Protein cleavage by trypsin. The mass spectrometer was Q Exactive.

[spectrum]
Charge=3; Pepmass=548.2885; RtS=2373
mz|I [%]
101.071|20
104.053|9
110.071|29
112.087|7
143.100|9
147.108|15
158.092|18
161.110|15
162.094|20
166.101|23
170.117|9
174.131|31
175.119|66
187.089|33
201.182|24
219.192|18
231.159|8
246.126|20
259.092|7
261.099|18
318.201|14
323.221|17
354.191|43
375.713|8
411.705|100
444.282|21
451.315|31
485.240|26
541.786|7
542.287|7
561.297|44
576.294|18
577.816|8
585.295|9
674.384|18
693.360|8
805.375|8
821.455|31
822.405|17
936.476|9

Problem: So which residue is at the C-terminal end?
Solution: Arginine, i.e. R.

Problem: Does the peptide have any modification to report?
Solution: Yes, record an iTRAQ 8-plex tag on the N-terminus.

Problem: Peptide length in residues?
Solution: Residue count: 11.

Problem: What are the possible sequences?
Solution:
* [+304.2054]-RMDDFISAVER - 0.99

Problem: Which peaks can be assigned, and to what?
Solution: M immonium at 104.05, R-NH3 immonium at 112.09, y1-NH3 at 158.09, y1 at 175.12, b1++ at 231.16, b3++ at 354.19, b4++ at 411.71, b5++ at 485.24, b6++ at 541.79, prec-H2O+++ at 542.29, y5 at 561.30, b7-H2O++ at 576.29, b7++ at 585.30, y6 at 674.38, b4-NH3 at 805.38, y7 at 821.46, b4 at 822.41, y8 at 936.48